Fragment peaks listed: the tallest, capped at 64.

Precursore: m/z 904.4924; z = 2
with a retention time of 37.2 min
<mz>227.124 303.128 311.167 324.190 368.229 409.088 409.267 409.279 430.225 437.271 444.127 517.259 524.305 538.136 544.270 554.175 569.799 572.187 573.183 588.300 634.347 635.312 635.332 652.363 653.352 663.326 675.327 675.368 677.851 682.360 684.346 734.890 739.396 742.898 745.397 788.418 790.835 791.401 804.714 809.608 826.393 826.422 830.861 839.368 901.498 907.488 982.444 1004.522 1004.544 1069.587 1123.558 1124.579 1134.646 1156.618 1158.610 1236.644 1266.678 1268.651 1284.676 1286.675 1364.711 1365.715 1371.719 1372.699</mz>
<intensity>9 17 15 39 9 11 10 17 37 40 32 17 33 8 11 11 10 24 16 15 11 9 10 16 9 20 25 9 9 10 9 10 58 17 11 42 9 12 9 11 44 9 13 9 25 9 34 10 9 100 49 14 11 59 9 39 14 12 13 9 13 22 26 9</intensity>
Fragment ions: no ion series assigned
Potential peptides: unassigned
Neutral mass: 1806.970 Da

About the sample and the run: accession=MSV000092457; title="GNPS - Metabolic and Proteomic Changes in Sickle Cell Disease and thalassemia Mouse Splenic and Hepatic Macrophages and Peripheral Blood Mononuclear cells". The sample under study is from Mus musculus. The study asks how macrophage metabolism and proteome are reprogrammed in two mouse models of beta-globin disorders: Berkeley sickle cell mice (Berk-ss) and beta-thalassemia mice (Hbbth3/+). Both are compared with background C57BL6/J mice. Spleen macrophages, liver macrophages and peripheral blood mononuclear cells were profiled by metabolomics and proteomics. Conditions of this sample: material: spleen macrophages; health: beta-thalassemia; genotype: Hbbth3/+ (heterozygous beta1/beta2 globin deletion). enzyme=trypsin. MS used: timsTOF Pro 2.